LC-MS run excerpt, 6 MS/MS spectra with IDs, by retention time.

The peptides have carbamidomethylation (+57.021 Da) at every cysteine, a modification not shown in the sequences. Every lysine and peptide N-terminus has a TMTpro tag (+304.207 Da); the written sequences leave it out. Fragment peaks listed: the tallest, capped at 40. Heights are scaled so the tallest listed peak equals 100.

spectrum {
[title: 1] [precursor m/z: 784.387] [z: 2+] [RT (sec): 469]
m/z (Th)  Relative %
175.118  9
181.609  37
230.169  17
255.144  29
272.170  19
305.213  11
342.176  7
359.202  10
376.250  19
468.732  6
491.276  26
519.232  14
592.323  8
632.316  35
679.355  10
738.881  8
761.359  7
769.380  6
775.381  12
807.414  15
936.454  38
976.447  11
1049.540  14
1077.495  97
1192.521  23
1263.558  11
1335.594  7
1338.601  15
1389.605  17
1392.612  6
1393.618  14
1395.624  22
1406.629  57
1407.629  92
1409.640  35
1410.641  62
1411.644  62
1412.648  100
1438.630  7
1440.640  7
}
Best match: ADTSQEICSPR, probability 99%
Mods: only the fixed ones; Share of listed intensity explained: 41%; Order not shown by the fragments: none
Peak labels: y9 1077.495 | b6 936.454 | y5 632.316 | y2-NH3 255.144 | b2 491.276 | y10 1192.521 | b1 376.250 | y2 272.170 | b5 807.414 | b7 1049.540 | y4 519.232 | prec-H2O++ 775.381 | y8 976.447 | whole tag 305.213 | y3 359.202 | b4 679.355 | y1 175.118 | b3 592.323 | y3-NH3 342.176 | y6 761.359

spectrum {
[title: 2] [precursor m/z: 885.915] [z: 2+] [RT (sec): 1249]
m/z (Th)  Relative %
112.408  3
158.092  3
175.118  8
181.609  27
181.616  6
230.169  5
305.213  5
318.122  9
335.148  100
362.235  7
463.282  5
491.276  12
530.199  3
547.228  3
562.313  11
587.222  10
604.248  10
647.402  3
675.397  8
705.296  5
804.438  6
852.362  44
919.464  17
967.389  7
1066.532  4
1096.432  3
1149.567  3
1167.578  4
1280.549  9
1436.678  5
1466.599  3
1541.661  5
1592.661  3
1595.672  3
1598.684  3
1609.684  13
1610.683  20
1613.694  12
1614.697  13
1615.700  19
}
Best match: GEALEDFTGPDCR, probability 99%
Mods: only the fixed ones; Share of listed intensity explained: 69%; Order not shown by the fragments: P10-D11
Peak labels: y2 335.148 | y7 852.362 | b6 919.464 | b2 491.276 | b3 562.313 | y5 604.248 | y5-NH3 587.222 | y11 1280.549 | y2-NH3 318.122 | y1 175.118 | b4 675.397 | y8 967.389 | b1 362.235 | b5 804.438 | y6 705.296 | whole tag 305.213 | a2 463.282 | b11 1436.678 | b7 1066.532 | b8 1167.578 | y4-NH3 530.199 | y1-NH3 158.092 | a4 647.402 | y4 547.228 | b8-H2O 1149.567 | y9 1096.432

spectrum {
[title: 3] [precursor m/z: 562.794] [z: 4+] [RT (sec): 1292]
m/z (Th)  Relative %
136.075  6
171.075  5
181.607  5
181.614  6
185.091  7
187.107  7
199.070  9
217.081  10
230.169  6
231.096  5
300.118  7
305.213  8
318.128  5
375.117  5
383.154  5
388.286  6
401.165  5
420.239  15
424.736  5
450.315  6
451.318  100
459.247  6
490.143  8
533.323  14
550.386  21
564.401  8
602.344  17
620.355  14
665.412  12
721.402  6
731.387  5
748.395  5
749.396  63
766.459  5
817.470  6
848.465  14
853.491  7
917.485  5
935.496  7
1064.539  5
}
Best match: DLSEVSETTESTDVK, probability 99%
Mods: only the fixed ones; Share of listed intensity explained: 79%; Order not shown by the fragments: T8-E10
Peak labels: y1 451.318 | b4 749.396 | y2 550.386 | b3-H2O 602.344 | b1 420.239 | b2 533.323 | b5 848.465 | b3 620.355 | y3 665.412 | int(SE) 217.081 | int(SE-H2O) 199.070 | whole tag 305.213 | y5 853.491 | b6 935.496 | int(VS) 187.107 | int(SET-H2O) 300.118 | a4 721.402 | int(SET) 318.128 | b7 1064.539 | y4 766.459 | b4-H2O 731.387 | b6-H2O 917.485 | int(ET) 231.096

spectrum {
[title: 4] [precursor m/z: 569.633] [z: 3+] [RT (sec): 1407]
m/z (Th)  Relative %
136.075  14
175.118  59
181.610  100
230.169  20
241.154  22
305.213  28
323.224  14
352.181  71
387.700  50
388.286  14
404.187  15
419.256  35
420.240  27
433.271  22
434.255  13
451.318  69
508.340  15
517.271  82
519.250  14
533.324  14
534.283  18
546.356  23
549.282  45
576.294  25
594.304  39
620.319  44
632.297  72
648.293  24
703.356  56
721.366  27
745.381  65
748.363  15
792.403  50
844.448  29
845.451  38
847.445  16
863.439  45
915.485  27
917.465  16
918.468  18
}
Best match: DSSPVGLVEEAGSR, probability 98%
Mods: only the fixed ones; Share of listed intensity explained: 19%; Order not shown by the fragments: P4-V5, L7-V8, E10-S13
Peak labels: y1 175.118 | b3 594.304 | whole tag 305.213 | b1 420.240 | b3-H2O 576.294 | y6 648.293 | y9 isotope 918.468 | y9 917.465 | b6 847.445 | y5 519.250
Probably co-isolated: DEATAAVIDLNDR [z=3] - y3 404.187 | y4 517.271 | b2 549.282 | b3 620.319 | y5 632.297 | b4 721.366 | y6 745.381 | b5 792.403 | y7 844.448 | b6 863.439 | y8 915.485

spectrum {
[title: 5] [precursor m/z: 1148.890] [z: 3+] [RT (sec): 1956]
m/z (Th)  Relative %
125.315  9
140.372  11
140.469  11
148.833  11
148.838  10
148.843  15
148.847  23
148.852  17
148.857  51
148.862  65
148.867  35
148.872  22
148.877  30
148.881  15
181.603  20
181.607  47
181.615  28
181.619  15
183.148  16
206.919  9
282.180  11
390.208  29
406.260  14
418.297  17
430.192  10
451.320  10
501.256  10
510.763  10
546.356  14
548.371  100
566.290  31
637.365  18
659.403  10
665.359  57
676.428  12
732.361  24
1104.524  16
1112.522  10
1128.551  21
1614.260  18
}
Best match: TCVPSTSAEDMSENVPIAEDTTEQPK, probability 90%
Mods: only the fixed ones; Share of listed intensity explained: 32%; Order not shown by the fragments: P4-E9, D10-E23
Peak labels: y2 548.371 | b3 665.359 | b2 566.290 | a3 637.365 | y17++ 1104.524 | b1 406.260 | y3 676.428 | int(PIA) 282.180 | y1 451.320 | y3-NH3 659.403 | int(SENV) 430.192

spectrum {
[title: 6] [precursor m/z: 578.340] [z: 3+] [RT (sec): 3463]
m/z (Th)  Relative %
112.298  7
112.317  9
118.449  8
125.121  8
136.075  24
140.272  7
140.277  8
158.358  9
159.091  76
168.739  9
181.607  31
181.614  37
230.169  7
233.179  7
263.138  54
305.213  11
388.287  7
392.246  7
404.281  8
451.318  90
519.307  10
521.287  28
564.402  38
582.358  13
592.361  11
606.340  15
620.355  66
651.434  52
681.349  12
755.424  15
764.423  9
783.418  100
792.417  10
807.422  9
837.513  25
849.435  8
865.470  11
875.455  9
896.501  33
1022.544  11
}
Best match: SEVYIWSLK, probability 99%
Mods: only the fixed ones; Share of listed intensity explained: 69%; Order not shown by the fragments: none
Peak labels: b4 783.418 | y1 451.318 | W immonium 159.091 | b3 620.355 | int(VY) 263.138 | y3 651.434 | y2 564.402 | b5 896.501 | b2 521.287 | y4 837.513 | Y immonium 136.075 | a4 755.424 | whole tag 305.213 | a3 592.361 | b1 392.246

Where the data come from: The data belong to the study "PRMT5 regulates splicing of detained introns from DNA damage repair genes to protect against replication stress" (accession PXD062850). Origin (species): Homo sapiens. Sample conditions: material: Merkel cell carcinoma cells. Digestion enzyme: trypsin. The instrument was Orbitrap Eclipse, and the fragmentation method was HCD.